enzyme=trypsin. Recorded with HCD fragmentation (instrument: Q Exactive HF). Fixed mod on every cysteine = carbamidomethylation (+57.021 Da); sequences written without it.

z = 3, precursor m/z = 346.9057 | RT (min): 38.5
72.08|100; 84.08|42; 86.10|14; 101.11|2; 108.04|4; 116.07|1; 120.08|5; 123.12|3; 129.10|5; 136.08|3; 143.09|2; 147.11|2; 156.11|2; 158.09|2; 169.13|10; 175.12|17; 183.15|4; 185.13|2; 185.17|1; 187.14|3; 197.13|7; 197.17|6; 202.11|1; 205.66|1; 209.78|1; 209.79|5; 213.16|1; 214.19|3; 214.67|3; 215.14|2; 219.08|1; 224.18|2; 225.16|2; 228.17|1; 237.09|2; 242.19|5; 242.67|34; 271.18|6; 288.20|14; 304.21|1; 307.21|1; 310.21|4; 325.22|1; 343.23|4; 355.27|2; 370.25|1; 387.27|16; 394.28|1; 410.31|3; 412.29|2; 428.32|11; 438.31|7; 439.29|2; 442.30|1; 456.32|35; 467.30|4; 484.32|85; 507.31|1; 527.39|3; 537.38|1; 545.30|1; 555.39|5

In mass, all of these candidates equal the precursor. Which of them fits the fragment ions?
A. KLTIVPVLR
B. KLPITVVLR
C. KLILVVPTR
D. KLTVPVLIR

A, namely KLTIVPVLR.

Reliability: 99%
Identified fragments:
y1: 175.12
y2: 288.20
y3: 387.27
y4: 484.32
y4^2: 242.67
b2: 242.19
b3: 343.23
b4: 456.32
b5: 555.39
y1-NH3: 158.09
y2-NH3: 271.18
y3-NH3: 370.25
y4-NH3: 467.30
b2-H2O: 224.18
b2-NH3: 225.16
b3-H2O: 325.22
b4-H2O: 438.31
b4-NH3: 439.29
b5-H2O: 537.38
a1: 101.11
a2: 214.19
a4: 428.32
a5: 527.39
int VP-CO: 169.13
int IV-CO: 185.17
int LT-CO: 187.14
int VP: 197.13
int IV: 213.16
int LT: 215.14
int IVP: 310.21
imm(V): 72.08
imm(K-NH3): 84.08
imm(L/I): 86.10